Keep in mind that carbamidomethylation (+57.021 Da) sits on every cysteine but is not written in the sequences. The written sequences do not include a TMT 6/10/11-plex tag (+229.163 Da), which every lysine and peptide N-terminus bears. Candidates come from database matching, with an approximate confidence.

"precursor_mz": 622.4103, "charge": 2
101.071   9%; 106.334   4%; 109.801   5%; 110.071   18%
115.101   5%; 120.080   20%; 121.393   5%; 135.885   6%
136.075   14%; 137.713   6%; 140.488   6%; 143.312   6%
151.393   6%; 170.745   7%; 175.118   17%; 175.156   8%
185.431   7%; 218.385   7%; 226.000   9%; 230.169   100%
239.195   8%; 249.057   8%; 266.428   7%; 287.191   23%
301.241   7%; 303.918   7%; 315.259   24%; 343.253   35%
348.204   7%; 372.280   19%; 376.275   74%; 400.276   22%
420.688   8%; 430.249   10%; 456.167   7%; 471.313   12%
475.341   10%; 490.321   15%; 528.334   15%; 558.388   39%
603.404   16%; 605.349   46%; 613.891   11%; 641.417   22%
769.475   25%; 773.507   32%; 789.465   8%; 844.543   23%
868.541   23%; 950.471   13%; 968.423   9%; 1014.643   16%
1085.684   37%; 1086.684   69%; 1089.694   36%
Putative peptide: GLAGLQVK
Assignment confidence: firm, 99%
Other possibilities: -
Theoretical neutral mass: 1242.8066 Da
Error: -0.4 ppm
Share of listed intensity explained: 43%
Cleavages seen: 7 of 7
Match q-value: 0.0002
Protein match: DUF4097 domain-containing protein (FAM185A, A0ABI7Y056)
Neutral mass: 1242.806 Da
Order not fixed by the main ion series: none
Interpreted peaks:
101.071 → immonium Q
230.169 → tag ion
287.191 → b1
372.280 → a2
376.275 → y1
400.276 → b2
471.313 → b3
475.341 → y2
528.334 → b4
603.404 → y3
613.891 → p-NH3^2
641.417 → b5
769.475 → b6
773.507 → y5
844.543 → y6
868.541 → b7

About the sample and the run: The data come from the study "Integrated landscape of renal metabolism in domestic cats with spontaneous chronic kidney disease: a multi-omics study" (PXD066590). The sample was prepared from Felis catus. Recorded for this sample: material: kidney cortex. enzyme=trypsin. Spectra were acquired on Orbitrap Fusion Lumos.